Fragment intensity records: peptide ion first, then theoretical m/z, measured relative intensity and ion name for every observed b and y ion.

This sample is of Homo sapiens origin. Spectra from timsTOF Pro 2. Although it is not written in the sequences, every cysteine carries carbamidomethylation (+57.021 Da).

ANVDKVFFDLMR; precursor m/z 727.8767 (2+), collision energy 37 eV
186.087   1000 "b(2)"
285.156   600 "b(3)"
306.159   300 "y(2)"
400.183   675 "b(4)"
419.243   862 "y(3)"
528.278   763 "b(5)"
534.270   350 "y(4)"
627.346   650 "b(6)"
681.339   513 "y(5)"
828.407   938 "y(6)"
927.476   900 "y(7)"
1036.510   137 "b(9)"
1055.571   312 "y(8)"
1170.598   438 "y(9)"
1269.666   262 "y(10)"

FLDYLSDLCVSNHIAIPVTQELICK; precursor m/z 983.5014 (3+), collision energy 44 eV
307.143   577 "y(2)"
376.187   784 "b(3)"
420.228   103 "y(3)"
533.312   227 "y(4)"
539.250   258 "b(4)"
544.294   752 "y(9)(2+)"
636.355   258 "y(11)(2+)"
652.334   247 "b(5)"
662.354   103 "y(5)"
782.859   227 "b(13)(2+)"
790.413   495 "y(6)"
854.393   237 "b(7)"
861.964   278 "y(15)(2+)"
874.919   1000 "b(15)(2+)"
891.460   258 "y(7)"
990.529   113 "y(8)"
991.514   351 "y(17)(2+)"
1048.056   258 "y(18)(2+)"
1087.582   474 "y(9)"
1105.569   402 "y(19)(2+)"
1149.085   474 "y(20)(2+)"
1200.666   371 "y(10)"
1205.627   217 "y(21)(2+)"
1271.703   227 "y(11)"
1287.159   454 "y(22)(2+)"
1344.672   866 "y(23)(2+)"

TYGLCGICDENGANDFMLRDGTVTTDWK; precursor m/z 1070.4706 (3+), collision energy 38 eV
322.140   571 "b(3)"
333.192   920 "y(2)"
435.224   905 "b(4)"
549.267   492 "y(4)"
589.794   444 "y(10)(2+)"
646.336   206 "y(11)(2+)"
650.314   159 "y(5)"
652.276   556 "b(6)"
711.856   667 "y(12)(2+)"
765.360   333 "b(7)"
785.390   905 "y(13)(2+)"
907.452   222 "y(8)"
925.391   222 "b(8)"
1020.976   667 "y(18)(2+)"
1040.418   413 "b(9)"
1085.497   206 "y(19)(2+)"
1143.011   190 "y(20)(2+)"
1169.460   556 "b(10)"
1223.026   175 "y(21)(2+)"
1279.568   905 "y(22)(2+)"
1280.549   937 "b(23)(2+)"
1308.079   937 "y(23)(2+)"
1381.596   381 "b(25)(2+)"
1388.094   175 "y(24)(2+)"
1439.110   444 "b(26)(2+)"
1444.636   1000 "y(25)(2+)"
1473.147   365 "y(26)(2+)"

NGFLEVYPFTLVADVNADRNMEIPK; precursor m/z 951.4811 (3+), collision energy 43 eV
244.166   331 "y(2)"
319.140   718 "b(3)"
357.250   408 "y(3)"
432.224   535 "b(4)"
444.242   190 "y(7)(2+)"
486.292   169 "y(4)"
561.267   211 "b(5)"
660.335   169 "b(6)"
823.398   451 "b(7)"
887.477   338 "y(7)"
1002.504   148 "y(8)"
1015.522   317 "y(18)(2+)"
1061.534   282 "b(19)(2+)"
1097.054   1000 "y(19)(2+)"
1146.588   465 "y(20)(2+)"
1187.584   70 "y(10)"
1211.110   472 "y(21)(2+)"
1267.652   148 "y(22)(2+)"
1401.679   70 "y(12)"
1472.716   85 "y(13)"
1571.785   162 "y(14)"
1684.869   162 "y(15)"

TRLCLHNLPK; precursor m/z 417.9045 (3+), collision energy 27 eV
357.250   410 "y(3)"
371.240   247 "b(3)"
391.211   1000 "b(6)(2+)"
448.232   964 "b(7)(2+)"
471.293   247 "y(4)"
504.774   253 "b(8)(2+)"
531.271   524 "b(4)"
608.352   404 "y(5)"
644.355   705 "b(5)"
781.414   319 "b(6)"
895.457   361 "b(7)"

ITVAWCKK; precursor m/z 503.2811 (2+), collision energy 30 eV
275.208   168 "y(2)"
314.207   74 "b(3)"
385.245   74 "b(4)"
435.238   671 "y(3)"
571.324   255 "b(5)"
621.318   1000 "y(4)"
692.355   685 "y(5)"
791.423   530 "y(6)"
892.471   302 "y(7)"

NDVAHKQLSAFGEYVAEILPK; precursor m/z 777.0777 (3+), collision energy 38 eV
230.077   407 "b(2)"
244.166   741 "y(2)"
357.250   741 "y(3)"
599.376   796 "y(5)"
606.312   1000 "b(11)(2+)"
634.823   185 "b(12)(2+)"
665.337   204 "b(6)"
670.413   556 "y(6)"
699.344   444 "b(13)(2+)"
769.482   519 "y(7)"
932.545   667 "y(8)"
965.525   463 "y(17)(2+)"
986.992   204 "b(18)(2+)"
1064.548   871 "b(10)"
1118.609   185 "y(10)"
1265.678   444 "y(11)"
1268.638   222 "b(12)"

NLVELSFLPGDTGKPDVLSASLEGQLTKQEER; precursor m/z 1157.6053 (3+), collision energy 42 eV
327.203   189 "b(3)"
433.204   189 "y(3)"
456.245   1000 "b(4)"
544.788   415 "y(9)(2+)"
803.430   415 "b(7)"
1278.151   226 "y(24)(2+)"
1451.743   434 "y(27)(2+)"

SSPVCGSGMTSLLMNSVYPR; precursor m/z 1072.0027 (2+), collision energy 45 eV
272.172   575 "y(2)"
371.193   301 "b(4)"
435.235   1000 "y(3)"
531.223   712 "b(5)"
534.303   343 "y(4)"
588.245   151 "b(6)"
621.336   397 "y(5)"
675.277   534 "b(7)"
735.378   740 "y(6)"
863.339   699 "b(9)"
866.419   767 "y(7)"
964.386   425 "b(10)"
979.503   616 "y(8)"
1051.418   425 "b(11)"
1092.587   137 "y(9)"
1164.502   151 "b(12)"
1179.619   192 "y(10)"
1277.586   479 "b(13)"
1280.667   192 "y(11)"
1468.729   603 "y(13)"
1612.782   288 "y(15)"

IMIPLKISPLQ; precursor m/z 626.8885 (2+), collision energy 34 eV
245.132   1000 "b(2)"
357.213   398 "y(3)"
358.216   237 "b(3)"
444.245   373 "y(4)"
455.269   85 "b(4)"
557.329   186 "y(5)"
568.353   220 "b(5)"
685.424   169 "y(6)"
798.508   93 "y(7)"
895.561   839 "y(8)"
896.564   491 "b(8)"
993.617   220 "b(9)"
1008.645   339 "y(9)"

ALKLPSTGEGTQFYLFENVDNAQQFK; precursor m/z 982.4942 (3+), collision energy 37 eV
294.181   747 "y(2)"
313.223   304 "b(3)"
422.240   912 "y(3)"
426.307   595 "b(4)"
532.262   532 "y(9)(2+)"
550.298   304 "y(4)"
592.320   532 "b(12)(2+)"
621.336   722 "y(5)"
665.854   595 "b(13)(2+)"
670.318   557 "y(11)(2+)"
735.378   329 "y(6)"
747.385   633 "b(14)(2+)"
803.927   266 "b(15)(2+)"
850.405   468 "y(7)"
877.462   519 "b(16)(2+)"
881.925   1000 "y(14)(2+)"
941.983   747 "b(17)(2+)"
949.474   291 "y(8)"
954.525   671 "b(10)"
999.004   481 "b(18)(2+)"
1048.539   139 "b(19)(2+)"
1055.573   152 "b(11)"
1063.517   139 "y(9)"
1106.052   316 "b(20)(2+)"
1118.021   519 "y(19)(2+)"
1183.632   253 "b(12)"
1192.559   165 "y(10)"
1198.592   506 "b(22)(2+)"
1260.588   177 "y(22)(2+)"
1262.621   329 "b(23)(2+)"
1317.130   583 "y(23)(2+)"
1326.651   139 "b(24)(2+)"
1339.628   316 "y(11)"
1381.177   443 "y(24)(2+)"
1452.712   266 "y(12)"
1493.763   127 "b(14)"

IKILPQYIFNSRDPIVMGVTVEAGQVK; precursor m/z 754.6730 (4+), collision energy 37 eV
242.186   465 "b(2)"
355.270   416 "b(3)"
468.354   238 "b(4)"
502.298   683 "y(5)"
631.341   1000 "y(6)"
730.409   653 "y(7)"
831.457   396 "y(8)"
856.529   228 "b(7)"
900.014   772 "b(15)(2+)"
930.525   109 "y(9)"
949.549   574 "b(16)(2+)"
987.547   119 "y(10)"
1043.579   594 "b(18)(2+)"
1093.114   327 "b(19)(2+)"
1118.587   495 "y(11)"

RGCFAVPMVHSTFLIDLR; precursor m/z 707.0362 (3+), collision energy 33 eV
288.203   523 "y(2)"
374.160   614 "b(3)"
394.697   761 "b(7)(2+)"
403.230   307 "y(3)"
509.752   534 "b(9)(2+)"
521.229   341 "b(4)"
551.306   807 "y(9)(2+)"
578.281   318 "b(10)(2+)"
592.266   250 "b(5)"
600.840   727 "y(10)(2+)"
621.797   852 "b(11)(2+)"
629.398   568 "y(5)"
672.321   455 "b(12)(2+)"
691.334   545 "b(6)"
714.887   466 "y(12)(2+)"
745.855   1000 "b(13)(2+)"
776.466   239 "y(6)"
858.939   341 "b(15)(2+)"
873.474   318 "y(15)(2+)"
877.514   330 "y(7)"
916.453   409 "b(16)(2+)"
919.428   273 "b(8)"
964.546   273 "y(8)"
1018.496   273 "b(9)"
1101.605   125 "y(9)"
1155.555   125 "b(10)"
1331.714   239 "y(11)"
1428.767   114 "y(12)"

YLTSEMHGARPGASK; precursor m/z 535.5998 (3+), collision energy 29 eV
277.155   196 "b(2)"
372.212   495 "y(8)(2+)"
440.741   1000 "y(9)(2+)"
459.256   112 "y(5)"
506.261   505 "y(10)(2+)"
570.783   580 "y(11)(2+)"
573.772   271 "b(10)(2+)"
614.299   486 "y(12)(2+)"
615.357   93 "y(6)"
664.822   626 "y(13)(2+)"
686.394   402 "y(7)"
721.364   551 "y(14)(2+)"
743.416   570 "y(8)"
880.475   626 "y(9)"
1011.515   93 "y(10)"
1140.558   234 "y(11)"
1146.536   112 "b(10)"
1227.590   374 "y(12)"